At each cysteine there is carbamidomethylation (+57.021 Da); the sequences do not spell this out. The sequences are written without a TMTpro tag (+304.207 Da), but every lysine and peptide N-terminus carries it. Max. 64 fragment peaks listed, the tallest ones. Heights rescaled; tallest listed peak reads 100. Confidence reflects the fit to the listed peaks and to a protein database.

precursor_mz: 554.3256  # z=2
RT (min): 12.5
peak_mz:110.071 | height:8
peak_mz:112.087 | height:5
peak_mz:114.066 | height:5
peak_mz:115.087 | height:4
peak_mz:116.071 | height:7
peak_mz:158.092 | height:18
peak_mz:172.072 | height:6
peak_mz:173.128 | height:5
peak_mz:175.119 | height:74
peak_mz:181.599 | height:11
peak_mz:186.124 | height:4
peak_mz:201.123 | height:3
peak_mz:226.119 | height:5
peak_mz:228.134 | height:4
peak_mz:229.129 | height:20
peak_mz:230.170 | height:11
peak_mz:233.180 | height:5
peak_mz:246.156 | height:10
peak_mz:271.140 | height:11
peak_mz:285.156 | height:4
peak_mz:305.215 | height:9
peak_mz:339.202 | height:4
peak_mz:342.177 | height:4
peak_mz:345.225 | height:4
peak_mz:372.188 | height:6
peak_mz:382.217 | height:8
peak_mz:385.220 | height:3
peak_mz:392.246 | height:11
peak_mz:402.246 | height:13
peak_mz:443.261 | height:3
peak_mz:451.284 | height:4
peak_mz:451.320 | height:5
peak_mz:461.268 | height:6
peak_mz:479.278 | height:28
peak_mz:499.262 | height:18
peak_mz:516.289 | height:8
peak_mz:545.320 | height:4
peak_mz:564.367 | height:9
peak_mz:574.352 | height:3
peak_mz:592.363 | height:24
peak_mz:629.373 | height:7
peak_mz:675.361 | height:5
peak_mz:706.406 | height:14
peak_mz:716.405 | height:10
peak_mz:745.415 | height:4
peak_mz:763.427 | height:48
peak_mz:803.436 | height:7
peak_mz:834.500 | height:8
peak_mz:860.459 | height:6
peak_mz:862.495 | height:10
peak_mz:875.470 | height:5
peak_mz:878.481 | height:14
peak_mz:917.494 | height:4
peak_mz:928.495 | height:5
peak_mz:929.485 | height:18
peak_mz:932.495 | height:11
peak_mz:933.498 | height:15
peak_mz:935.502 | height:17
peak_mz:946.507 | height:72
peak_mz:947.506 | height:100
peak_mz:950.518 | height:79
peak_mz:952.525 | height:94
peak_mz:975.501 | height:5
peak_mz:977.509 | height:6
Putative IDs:
1. SSINGVAR	0.99
Mods: only the fixed ones; Theoretical neutral mass: 1106.6369 Da; Mass error: -0.2 ppm; Intensity explained: 42%; Backbone bonds with an ion: 7 of 7; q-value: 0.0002; Protein: Methylcrotonoyl-CoA carboxylase subunit alpha, mitochondrial (Mccc1, Q99MR8); Taxon: Mus musculus
What each peak is: 175.119 [y1 +R], 246.156 [y2 +A], 345.225 [y3 +V], 402.246 [y4 +G], 516.289 [y5 +N], 629.373 [y6 +I], 716.405 [y7 +S], 392.246 [b1 +S], 479.278 [b2 +S], 592.363 [b3 +I], 706.406 [b4 +N], 763.427 [b5 +G], 862.495 [b6 +V], 158.092 [y1-NH3], 229.129 [y2-NH3], 385.220 [y4-NH3], 499.262 [y5-NH3], 461.268 [b2-H2O], 574.352 [b3-H2O], 745.415 [b5-H2O], 451.284 [a2], 564.367 [a3], 834.500 [a6], 545.320 [parent-H2O++], 228.134 [internal GVA], 271.140 [internal NGV], 285.156 [internal ING], 342.177 [internal NGVA], 372.188 [internal SING], 112.087 [imm. R-NH3], 305.215 [tag ion]

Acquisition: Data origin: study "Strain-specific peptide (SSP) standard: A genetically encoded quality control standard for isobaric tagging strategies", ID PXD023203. Sample origin: Mus musculus. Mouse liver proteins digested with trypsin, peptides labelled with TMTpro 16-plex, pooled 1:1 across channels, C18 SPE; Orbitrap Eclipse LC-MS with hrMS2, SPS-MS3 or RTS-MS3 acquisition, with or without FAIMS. Digestion was done with trypsin. Precursors were fragmented using HCD; instrument: Orbitrap Eclipse.